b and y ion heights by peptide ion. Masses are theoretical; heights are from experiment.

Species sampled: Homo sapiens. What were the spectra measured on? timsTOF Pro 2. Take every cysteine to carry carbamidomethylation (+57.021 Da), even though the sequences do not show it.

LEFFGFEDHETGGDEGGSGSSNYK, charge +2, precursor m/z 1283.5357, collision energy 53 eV
243.134=1.000 "b_2"
424.219=0.719 "y_3"
742.337=0.570 "y_7"
856.380=0.185 "y_9"
985.422=0.444 "y_10"
1100.449=0.474 "y_11"
1214.492=0.319 "y_13"
1251.532=0.896 "b_10"

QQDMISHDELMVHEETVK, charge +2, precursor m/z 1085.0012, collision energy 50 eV
476.271=0.406 "y_4"
503.192=0.551 "b_4"
605.314=0.790 "y_5"
703.308=1.000 "b_6"
742.373=0.747 "y_6"
1085.566=0.529 "y_9"

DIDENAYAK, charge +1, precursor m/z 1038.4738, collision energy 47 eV
452.250=0.651 "y_4"
473.188=0.594 "b_4"
566.293=1.000 "y_5"
587.231=0.717 "b_5"
658.268=0.915 "b_6"
695.336=0.812 "y_6"

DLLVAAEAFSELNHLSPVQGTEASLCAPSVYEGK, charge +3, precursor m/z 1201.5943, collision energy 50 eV
342.202=0.719 "b_3"
441.271=0.863 "b_4"
512.308=0.514 "b_5"
583.345=0.473 "b_6"
712.388=0.343 "b_7"
756.356=0.678 "y_14(2+)"
779.393=0.500 "y_7"
783.425=0.452 "b_8"
850.430=0.548 "y_8"
904.465=0.521 "b_17(2+)"
930.493=0.788 "b_9"
946.957=0.870 "y_18(2+)"
1010.461=0.144 "y_9"
1123.545=0.527 "y_10"
1210.577=0.418 "y_11"
1281.614=0.130 "y_12"
1410.679=1.000 "y_26(2+)"
1510.754=0.609 "b_14"
1511.705=0.616 "y_14"
1546.238=0.712 "y_29(2+)"

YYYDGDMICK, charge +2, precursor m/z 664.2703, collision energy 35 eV
307.143=0.338 "y_2"
327.134=0.438 "b_2"
420.228=0.254 "y_3"
551.268=0.408 "y_4"
605.224=0.231 "b_4"
666.295=0.562 "y_5"
723.316=0.623 "y_6"
838.343=1.000 "y_7"
1001.407=0.177 "y_8"
1164.470=0.261 "y_9"

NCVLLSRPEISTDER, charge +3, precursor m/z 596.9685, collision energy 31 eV
275.081=0.198 "b_2"
304.162=0.846 "y_2"
374.149=0.089 "b_3"
422.229=0.175 "b_7(2+)"
487.233=0.135 "b_4"
551.778=0.744 "y_9(2+)"
595.294=0.268 "y_10(2+)"
607.268=0.126 "y_5"
651.836=0.578 "y_11(2+)"
708.378=1.000 "y_12(2+)"
720.352=0.112 "y_6"
757.912=0.531 "y_13(2+)"
837.928=0.235 "y_14(2+)"
849.395=0.301 "y_7"
946.448=0.147 "y_8"

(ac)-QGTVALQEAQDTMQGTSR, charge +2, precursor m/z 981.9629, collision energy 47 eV
363.199=0.537 "y_3"
428.214=0.562 "b_4"
780.367=1.000 "y_7"
895.394=0.562 "y_8"
940.473=0.679 "b_9"
1094.490=0.802 "y_10"
1223.532=0.414 "y_11"
1351.591=0.364 "y_12"
1464.675=0.333 "y_13"

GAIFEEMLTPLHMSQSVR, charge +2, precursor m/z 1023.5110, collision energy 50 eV
489.278=0.433 "y_4"
576.310=0.468 "y_5"
647.304=0.612 "b_6"
707.350=0.299 "y_6"
778.344=0.149 "b_7"
844.409=0.149 "y_7"
891.428=1.000 "b_8"
957.493=0.398 "y_8"
1054.546=0.090 "y_9"
1155.594=0.323 "y_10"
1268.678=0.249 "y_11"
1339.672=0.229 "b_12"
1399.719=0.403 "y_12"
1470.712=0.572 "b_13"

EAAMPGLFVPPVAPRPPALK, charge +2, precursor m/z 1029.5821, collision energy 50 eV
272.124=0.580 "b_3"
557.239=0.643 "b_6"
778.493=0.675 "y_7"
817.391=0.460 "b_8"
849.531=0.984 "y_8"
916.460=0.428 "b_9"
1045.652=0.333 "y_10"
1142.704=1.000 "y_11"
1388.841=0.095 "y_13"

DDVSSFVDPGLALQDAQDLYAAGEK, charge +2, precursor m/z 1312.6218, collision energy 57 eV
404.214=0.836 "y_4"
417.162=1.000 "b_4"
475.251=0.827 "y_5"
638.314=0.779 "y_6"
651.262=0.875 "b_6"
750.330=0.635 "b_7"
751.398=0.808 "y_7"
865.357=0.106 "b_8"
866.425=0.471 "y_8"
994.484=0.461 "y_9"
1019.432=0.183 "b_10"
1065.521=0.327 "y_10"
1180.548=0.635 "y_11"
1308.607=0.942 "y_12"
1421.691=0.260 "y_13"
1605.812=0.644 "y_15"

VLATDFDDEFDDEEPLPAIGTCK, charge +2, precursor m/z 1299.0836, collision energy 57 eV
408.191=0.404 "y_3"
465.213=1.000 "y_4"
500.271=0.347 "b_5"
578.297=0.534 "y_5"
647.340=0.342 "b_6"
649.334=0.415 "y_6"
746.387=0.383 "y_7"
762.367=0.420 "b_7"
859.471=0.456 "y_8"
877.394=0.653 "b_8"
956.523=0.497 "y_9"
1006.436=0.280 "b_9"
1085.566=0.202 "y_10"
1153.505=0.244 "b_10"
1383.559=0.176 "b_12"
1641.644=0.611 "b_14"

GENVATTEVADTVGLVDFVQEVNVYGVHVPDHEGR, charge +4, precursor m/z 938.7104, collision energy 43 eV
301.114=1.000 "b_3"
400.183=0.626 "b_4"
498.242=0.380 "y_4"
572.267=0.153 "b_6"
682.839=0.780 "y_12(2+)"
710.322=0.606 "y_6"
802.358=0.547 "b_8"
853.916=0.767 "y_15(2+)"
901.426=0.240 "b_9"
917.945=0.967 "y_16(2+)"
946.449=0.646 "y_8"
967.479=0.807 "y_17(2+)"
972.463=0.447 "b_10"
1041.014=0.720 "y_18(2+)"
1098.527=0.773 "y_19(2+)"
1102.539=0.273 "y_10"
1148.061=0.553 "y_20(2+)"
1204.603=0.633 "y_21(2+)"
1282.648=0.520 "y_23(2+)"
1287.606=0.760 "b_13"
1344.628=0.273 "b_14"